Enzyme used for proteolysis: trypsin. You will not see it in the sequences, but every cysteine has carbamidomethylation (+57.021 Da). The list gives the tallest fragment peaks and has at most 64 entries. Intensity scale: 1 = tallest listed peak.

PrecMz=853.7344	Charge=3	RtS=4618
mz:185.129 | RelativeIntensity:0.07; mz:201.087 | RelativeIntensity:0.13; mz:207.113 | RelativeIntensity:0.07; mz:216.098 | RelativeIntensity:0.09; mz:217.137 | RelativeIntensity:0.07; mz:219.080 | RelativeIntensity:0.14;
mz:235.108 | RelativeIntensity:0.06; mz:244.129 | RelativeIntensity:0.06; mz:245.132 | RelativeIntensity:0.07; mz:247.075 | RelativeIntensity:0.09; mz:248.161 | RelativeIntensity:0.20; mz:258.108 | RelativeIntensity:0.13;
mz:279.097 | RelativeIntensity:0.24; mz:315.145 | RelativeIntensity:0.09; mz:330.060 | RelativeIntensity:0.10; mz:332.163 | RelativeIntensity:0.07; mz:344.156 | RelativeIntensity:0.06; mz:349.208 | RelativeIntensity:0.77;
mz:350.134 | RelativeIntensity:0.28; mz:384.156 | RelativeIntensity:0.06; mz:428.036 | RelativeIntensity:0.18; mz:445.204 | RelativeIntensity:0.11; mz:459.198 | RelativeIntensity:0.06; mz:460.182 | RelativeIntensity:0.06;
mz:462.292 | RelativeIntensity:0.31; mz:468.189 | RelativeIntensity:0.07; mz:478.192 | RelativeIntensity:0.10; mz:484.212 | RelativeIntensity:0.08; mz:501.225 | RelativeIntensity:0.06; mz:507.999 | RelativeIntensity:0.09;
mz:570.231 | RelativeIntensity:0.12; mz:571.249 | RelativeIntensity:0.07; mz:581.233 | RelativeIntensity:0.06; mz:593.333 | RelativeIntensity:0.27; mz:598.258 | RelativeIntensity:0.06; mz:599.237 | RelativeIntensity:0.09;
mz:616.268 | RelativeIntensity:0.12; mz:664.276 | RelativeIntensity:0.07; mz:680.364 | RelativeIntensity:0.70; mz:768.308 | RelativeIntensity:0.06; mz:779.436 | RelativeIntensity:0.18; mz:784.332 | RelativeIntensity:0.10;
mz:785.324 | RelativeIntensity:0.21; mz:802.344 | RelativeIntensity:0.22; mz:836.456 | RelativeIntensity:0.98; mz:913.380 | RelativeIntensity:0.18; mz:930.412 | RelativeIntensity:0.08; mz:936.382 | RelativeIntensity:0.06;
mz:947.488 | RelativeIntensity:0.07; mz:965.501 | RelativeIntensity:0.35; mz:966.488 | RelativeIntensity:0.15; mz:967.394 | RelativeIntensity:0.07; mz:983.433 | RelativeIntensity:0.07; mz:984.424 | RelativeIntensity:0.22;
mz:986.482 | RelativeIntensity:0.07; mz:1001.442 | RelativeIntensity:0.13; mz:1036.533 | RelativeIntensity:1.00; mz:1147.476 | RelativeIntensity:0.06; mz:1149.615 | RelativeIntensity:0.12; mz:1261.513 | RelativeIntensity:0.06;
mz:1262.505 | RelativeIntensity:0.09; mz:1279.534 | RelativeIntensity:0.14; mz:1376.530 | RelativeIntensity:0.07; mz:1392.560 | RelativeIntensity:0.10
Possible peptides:
- NTQTGNWQAYDMIAEGVSMITTK [99%]
Monoisotopic mass: 2558.1781 Da
Precursor mass error: +1.3 ppm
Matched intensity: 86%
Cleavages seen: 18 of 22
Peak assignments: 185.13 = internal IA | 201.09 = internal AE | 207.11 = internal AY-CO | 216.10 = b2 | 217.14 = internal MI-CO | 219.08 = internal SM | 235.11 = internal AY | 244.13 = internal GVS | 245.13 = internal MI | 247.08 = internal DM | 248.16 = y2 | 258.11 = internal AEG | 279.10 = internal YD | 315.15 = internal WQ | 332.16 = internal SMI | 344.16 = b3 | 349.21 = y3 | 350.13 = internal AYD | 445.20 = b4 | 459.20 = internal TGNW | 462.29 = y4 | 478.19 = internal QAYD | 484.21 = b5-H2O | 593.33 = y5 | 598.26 = b6-H2O | 599.24 = b6-NH3 | 616.27 = b6 | 680.36 = y6 | 779.44 = y7 | 784.33 = b7-H2O | 785.32 = b7-NH3 | 802.34 = b7 | 836.46 = y8 | 913.38 = b8-NH3 | 930.41 = b8 | 947.49 = y9-H2O | 965.50 = y9 | 983.43 = b9-H2O | 984.42 = b9-NH3 | 1001.44 = b9 | 1036.53 = y10 | 1147.48 = b10-NH3 | 1149.62 = y11 | 1261.51 = b11-H2O | 1262.51 = b11-NH3 | 1279.53 = b11 | 1392.56 = b12-H2O